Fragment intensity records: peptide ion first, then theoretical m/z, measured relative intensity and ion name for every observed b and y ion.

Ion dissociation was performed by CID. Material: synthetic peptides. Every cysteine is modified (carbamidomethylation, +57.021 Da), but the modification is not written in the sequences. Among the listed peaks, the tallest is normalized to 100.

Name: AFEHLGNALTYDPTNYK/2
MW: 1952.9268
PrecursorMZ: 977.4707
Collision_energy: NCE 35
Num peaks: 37
310.176 2 y2
348.155 1 b3
424.219 3 y3
477.246 1 b9^2
485.214 11 b4
525.267 3 y4
598.298 20 b5
622.320 100 y5
650.314 1 y11^2
655.320 6 b6
715.341 1 b13^2
735.367 2 y13^2
737.346 17 y6
765.865 1 b14^2
769.363 10 b7
803.897 23 y14^2
822.886 2 b15^2
840.400 22 b8
868.418 9 y15^2
900.410 12 y7
904.418 8 b16^2
953.484 22 b9
1001.457 20 y8
1054.532 7 b10
1114.542 19 y9
1185.579 7 y10
1217.595 12 b11
1299.622 6 y11
1332.622 83 b12
1356.643 41 y12
1429.675 1 b13
1469.727 12 y13
1530.722 2 b14
1606.786 1 y14
1644.765 3 b15
1735.829 1 y15
1807.829 1 b16

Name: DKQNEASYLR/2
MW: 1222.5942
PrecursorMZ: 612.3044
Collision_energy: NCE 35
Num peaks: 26
175.119 2 y1
244.129 14 b2
288.203 7 y2
305.171 1 y5^2
308.140 1 b5^2
343.659 1 b6^2
369.693 1 y6^2
372.188 17 b3
387.175 1 b7^2
426.714 2 y7^2
451.266 19 y3
468.707 1 b8^2
486.231 4 b4
490.743 3 y8^2
525.249 1 b9^2
538.298 42 y4
609.336 2 y5
615.273 6 b5
686.310 6 b6
738.378 35 y6
773.342 3 b7
852.421 100 y7
936.406 3 b8
980.480 85 y8
1049.490 7 b9
1108.575 1 y9

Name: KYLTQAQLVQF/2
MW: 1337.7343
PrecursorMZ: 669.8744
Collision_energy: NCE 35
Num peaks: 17
292.166 1 b2
294.145 33 y2
393.213 10 y3
405.250 10 b3
473.771 7 b8^2
506.297 17 y4
523.306 22 b9^2
587.335 74 b10^2
634.356 20 y5
705.393 20 y6
833.452 21 y7
934.499 11 y8
946.536 29 b8
1045.604 100 b9
1047.583 1 y9
1173.663 3 b10
1210.647 1 y10

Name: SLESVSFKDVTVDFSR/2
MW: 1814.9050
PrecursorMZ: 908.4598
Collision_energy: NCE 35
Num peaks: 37
262.151 1 y2
330.166 4 b3
409.219 41 y3
417.198 5 b4
497.248 2 b9^2
516.266 3 b5
524.246 17 y4
533.780 7 y9^2
597.306 2 b11^2
603.298 4 b6
607.314 3 y10^2
623.315 11 y5
650.830 14 y11^2
700.364 6 y12^2
704.354 1 b13^2
724.362 37 y6
743.880 54 y13^2
750.367 3 b7
808.402 37 y14^2
821.404 1 b15^2
823.431 42 y7
864.944 5 y15^2
878.462 4 b8
938.458 84 y8
993.489 21 b9
1066.553 51 y9
1092.557 16 b10
1193.605 4 b11
1213.621 41 y10
1292.673 7 b12
1300.653 100 y11
1399.722 11 y12
1407.700 32 b13
1486.754 6 y13
1554.769 2 b14
1615.796 3 y14
1641.801 2 b15

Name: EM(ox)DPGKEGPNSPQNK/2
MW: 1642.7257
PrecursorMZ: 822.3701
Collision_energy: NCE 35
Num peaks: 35
261.156 1 y2
277.085 1 b2
389.214 1 y3
392.112 3 b3
479.203 1 b9^2
485.733 1 y9^2
486.267 5 y4
489.165 1 b4
536.224 1 b10^2
546.186 1 b5
549.781 1 y10^2
573.299 3 y5
626.818 100 y12^2
674.281 1 b6
684.331 4 y13^2
687.342 1 y6
692.296 1 b13^2
749.317 2 b14^2
757.849 6 y14^2
784.395 4 y7
803.324 2 b7
841.416 11 y8
860.345 1 b8
957.398 1 b9
970.459 7 y9
1071.441 1 b10
1098.554 1 y10
1155.575 1 y11
1158.473 2 b11
1252.628 15 y12
1255.526 1 b12
1367.655 1 y13
1383.584 1 b13
1497.627 1 b14
1514.690 1 y14

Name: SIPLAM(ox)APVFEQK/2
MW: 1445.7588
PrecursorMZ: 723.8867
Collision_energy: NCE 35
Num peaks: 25
275.171 1 y2
298.176 1 b3
404.214 1 y3
409.724 1 y7^2
411.260 1 b4
482.297 1 b5
483.242 1 y8^2
551.282 2 y4
623.829 100 y11^2
629.333 1 b6
650.351 1 y5
680.371 1 y12^2
700.370 2 b7
747.404 3 y6
797.423 1 b8
818.441 3 y7
896.491 1 b9
965.476 3 y8
1036.513 2 y9
1043.559 1 b10
1149.597 1 y10
1172.602 1 b11
1246.650 1 y11
1300.661 1 b12
1359.734 1 y12